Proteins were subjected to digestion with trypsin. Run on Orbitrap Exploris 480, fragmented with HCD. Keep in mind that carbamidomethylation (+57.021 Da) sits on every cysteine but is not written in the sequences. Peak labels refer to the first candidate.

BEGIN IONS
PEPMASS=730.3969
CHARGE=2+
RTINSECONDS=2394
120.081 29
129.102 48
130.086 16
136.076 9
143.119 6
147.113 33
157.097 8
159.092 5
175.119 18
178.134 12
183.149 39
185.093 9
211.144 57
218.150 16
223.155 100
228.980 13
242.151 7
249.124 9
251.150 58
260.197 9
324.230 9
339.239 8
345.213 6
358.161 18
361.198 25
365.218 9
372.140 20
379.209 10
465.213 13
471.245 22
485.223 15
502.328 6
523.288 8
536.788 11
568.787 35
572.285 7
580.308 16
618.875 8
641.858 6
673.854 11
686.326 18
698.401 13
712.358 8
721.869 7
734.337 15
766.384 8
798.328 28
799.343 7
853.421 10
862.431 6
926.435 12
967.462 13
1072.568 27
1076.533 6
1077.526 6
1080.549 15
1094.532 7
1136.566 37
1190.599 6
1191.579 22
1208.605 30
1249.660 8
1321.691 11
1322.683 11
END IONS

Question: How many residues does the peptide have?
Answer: 12 residues long.

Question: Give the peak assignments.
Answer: 129.10: y1-18, 130.09: y1-17, 136.08: Imm-Y, 147.11: y1, 183.15: a2, 211.14: b2, 324.23: b3, 339.24: PLK internal, 536.79: y9-64^2, 568.79: y9^2, 641.86: y11-64^2, 673.85: y11^2, 698.40: parent-64^2, 734.34: y6-64, 798.33: y6, 862.43: y7-64, 926.44: y7, 1072.57: y9-64, 1136.57: y9, 1249.66: y10

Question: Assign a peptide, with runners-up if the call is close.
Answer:
1. IPLPLKPDM[Oxidation]YEK: near certain
Further peaks fit a co-eluting peptide: HIQLNSWGGTFAK/2 at m/z 729.88, with 218.15: y2, 251.15: b2, 365.22: y3, 379.21: b3, 523.29: y5, 580.31: y6, 853.42: y8, 967.46: y9, 1080.55: y10, 1094.53: b10, 1208.61: y11, 1321.69: y12